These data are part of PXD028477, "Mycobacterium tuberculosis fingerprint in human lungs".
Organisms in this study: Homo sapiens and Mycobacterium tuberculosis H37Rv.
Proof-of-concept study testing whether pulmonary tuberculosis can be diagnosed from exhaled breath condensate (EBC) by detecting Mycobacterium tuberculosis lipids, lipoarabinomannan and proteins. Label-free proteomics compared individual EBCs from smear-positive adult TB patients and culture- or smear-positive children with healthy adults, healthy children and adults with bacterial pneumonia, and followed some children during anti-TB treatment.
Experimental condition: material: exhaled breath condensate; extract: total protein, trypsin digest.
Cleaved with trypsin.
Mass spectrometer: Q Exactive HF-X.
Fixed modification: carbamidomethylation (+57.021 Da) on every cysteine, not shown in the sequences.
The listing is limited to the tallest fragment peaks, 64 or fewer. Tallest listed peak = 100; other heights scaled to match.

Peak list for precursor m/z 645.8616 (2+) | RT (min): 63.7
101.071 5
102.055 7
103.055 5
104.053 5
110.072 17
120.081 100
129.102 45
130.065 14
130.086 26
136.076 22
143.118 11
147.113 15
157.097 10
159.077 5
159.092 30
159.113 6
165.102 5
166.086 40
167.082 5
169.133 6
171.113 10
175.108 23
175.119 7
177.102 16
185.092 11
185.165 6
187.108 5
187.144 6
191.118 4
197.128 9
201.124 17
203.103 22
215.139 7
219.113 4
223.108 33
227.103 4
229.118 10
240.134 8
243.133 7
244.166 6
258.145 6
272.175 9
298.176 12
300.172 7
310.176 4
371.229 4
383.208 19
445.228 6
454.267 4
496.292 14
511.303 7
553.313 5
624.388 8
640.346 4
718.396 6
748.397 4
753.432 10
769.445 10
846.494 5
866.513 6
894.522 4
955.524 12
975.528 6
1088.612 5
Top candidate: TTIEKPVWLGF [99%]
Modifications: none
Molecular formula: C63H95N13O16
Monoisotopic mass: 1289.7020 Da
Precursor error: +5.2 ppm
Backbone bonds with an ion: 8 of 10
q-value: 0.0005
Species: Homo sapiens
Cleavage: one end was not made by the enzyme
Order not shown by the fragments: P6-V7
Assignments:
101.071 5 unassigned
102.055 7 immonium E
103.055 5 unassigned
104.053 5 unassigned
110.072 17 unassigned
120.081 100 immonium F
129.102 45 unassigned
130.065 14 unassigned
130.086 26 unassigned
136.076 22 unassigned
143.118 11 internal LG-CO
147.113 15 unassigned
157.097 10 unassigned
159.077 5 unassigned
159.092 30 immonium W
159.113 6 unassigned
165.102 5 unassigned
166.086 40 y1
167.082 5 unassigned
169.133 6 internal PV-CO
171.113 10 internal LG
175.108 23 a2
175.119 7 unassigned
177.102 16 unassigned
185.092 11 b2-H2O
185.165 6 unassigned
187.108 5 unassigned
187.144 6 internal TI-CO
191.118 4 unassigned
197.128 9 internal PV
201.124 17 unassigned
203.103 22 b2
215.139 7 internal TI
219.113 4 unassigned
223.108 33 y2
227.103 4 unassigned
229.118 10 unassigned
240.134 8 internal EK-H2O
243.133 7 internal IE
244.166 6 unassigned
258.145 6 internal EK
272.175 9 internal WL-CO
298.176 12 b3-H2O
300.172 7 internal WL
310.176 4 unassigned
371.229 4 internal IEK
383.208 19 internal PVW
445.228 6 b4
454.267 4 internal EKPV
496.292 14 internal PVWL
511.303 7 internal KPVW
553.313 5 internal PVWLG
624.388 8 unassigned
640.346 4 unassigned
718.396 6 y6
748.397 4 unassigned
753.432 10 unassigned
769.445 10 b7
846.494 5 y7
866.513 6 unassigned
894.522 4 unassigned
955.524 12 b8
975.528 6 y8
1088.612 5 y9